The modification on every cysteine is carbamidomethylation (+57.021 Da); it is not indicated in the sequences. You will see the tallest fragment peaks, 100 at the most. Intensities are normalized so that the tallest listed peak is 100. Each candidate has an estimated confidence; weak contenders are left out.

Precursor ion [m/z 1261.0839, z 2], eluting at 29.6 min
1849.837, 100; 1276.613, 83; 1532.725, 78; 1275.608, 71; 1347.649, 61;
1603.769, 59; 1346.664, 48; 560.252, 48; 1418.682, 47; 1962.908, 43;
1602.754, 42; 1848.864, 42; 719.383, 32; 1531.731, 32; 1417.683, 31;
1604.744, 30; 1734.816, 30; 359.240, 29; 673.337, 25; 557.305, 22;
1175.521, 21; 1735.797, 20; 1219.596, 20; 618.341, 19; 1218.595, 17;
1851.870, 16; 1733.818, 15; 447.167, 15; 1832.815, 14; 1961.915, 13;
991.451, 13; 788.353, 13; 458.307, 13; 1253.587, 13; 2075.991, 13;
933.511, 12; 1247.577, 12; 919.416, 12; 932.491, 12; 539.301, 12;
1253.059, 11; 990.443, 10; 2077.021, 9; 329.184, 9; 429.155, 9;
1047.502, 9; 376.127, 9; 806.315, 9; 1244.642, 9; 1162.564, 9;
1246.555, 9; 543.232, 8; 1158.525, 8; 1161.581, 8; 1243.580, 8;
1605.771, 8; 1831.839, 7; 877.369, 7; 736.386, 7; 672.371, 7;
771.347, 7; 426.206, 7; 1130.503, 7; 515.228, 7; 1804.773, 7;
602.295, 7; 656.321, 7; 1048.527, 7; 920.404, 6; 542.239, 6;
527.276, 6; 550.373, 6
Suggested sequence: ACSQLIDMANAAGGNDNVTCVLAR
Confidence in the match: 0.99
Elemental formula: C100H169N33O37S3
Calculated monoisotopic mass: 2520.1519 Da
Mass error: +0.5 ppm
Bond coverage: 16 of 23
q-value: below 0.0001
Taxon: Myxococcus xanthus
Observed mass: 2520.153 Da
Matched peaks: 329.184: int SQL, 359.240: y3+, 376.127: int CSQ, 429.155: b4-H2O+, 447.167: b4+, 458.307: y4+, 542.239: b5-H2O+, 543.232: b5-NH3+, 560.252: b5+, 618.341: y5+, 673.337: b6+, 719.383: y6+, 771.347: b7-NH3+, 788.353: b7+, 919.416: b8+, 932.491: y8+, 990.443: b9+, 1161.581: y10+, 1175.521: b11+, 1218.595: y11+, 1219.596: y11+ 13C, 1246.555: b12+, 1275.608: y12+, 1276.613: y12+ 13C, 1346.664: y13+, 1417.683: y14+, 1418.682: y14+ 13C, 1531.731: y15+, 1602.754: y16+, 1603.769: y16+ 13C, 1733.818: y17+, 1734.816: y17+ 13C, 1831.839: y18-NH3+, 1848.864: y18+, 1961.915: y19+

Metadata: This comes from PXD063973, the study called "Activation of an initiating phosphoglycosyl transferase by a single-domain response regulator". The biological source of the sample is Myxococcus xanthus DK 1622. The digesting enzyme was trypsin. Data were collected with HCD fragmentation on Orbitrap Exploris 480.